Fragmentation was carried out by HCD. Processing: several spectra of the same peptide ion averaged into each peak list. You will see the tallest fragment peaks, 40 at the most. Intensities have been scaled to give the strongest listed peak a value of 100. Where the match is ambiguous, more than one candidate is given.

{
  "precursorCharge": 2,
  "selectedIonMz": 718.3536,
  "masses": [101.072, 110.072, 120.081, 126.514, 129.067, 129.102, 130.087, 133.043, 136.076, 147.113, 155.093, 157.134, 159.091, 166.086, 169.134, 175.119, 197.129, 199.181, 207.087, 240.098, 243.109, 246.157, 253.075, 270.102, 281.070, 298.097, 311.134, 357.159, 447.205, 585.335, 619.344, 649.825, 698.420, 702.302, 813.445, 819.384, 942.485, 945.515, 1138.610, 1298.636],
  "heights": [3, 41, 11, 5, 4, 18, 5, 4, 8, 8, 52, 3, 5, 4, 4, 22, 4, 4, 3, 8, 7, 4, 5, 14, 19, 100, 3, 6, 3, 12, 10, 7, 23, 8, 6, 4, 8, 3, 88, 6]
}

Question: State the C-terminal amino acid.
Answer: The residue is arginine (R).

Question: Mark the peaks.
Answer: {"175.119": "y_1 +R", "585.335": "y_5", "698.420": "y_6 +I", "813.445": "y_7 +D", "942.485": "y_8 +E", "1138.610": "y_10 +PV", "1298.636": "y_11 +C[Carbamidomethyl]", "649.825": "y_11 2+", "298.097": "b_2 +HC[Carbamidomethyl]", "270.102": "a_2", "169.134": "internal PV-CO", "197.129": "internal PV", "357.159": "internal C[Carbamidomethyl]PV", "110.072": "imm. H", "133.043": "imm. C(cam)"}

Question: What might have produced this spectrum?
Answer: HC[Carbamidomethyl]PVEDIPAIER (confident)

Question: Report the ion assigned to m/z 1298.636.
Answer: That's y_11 at m/z 1298.636, in other words the last 11 residues (CPVEDIPAIER), charge 1+.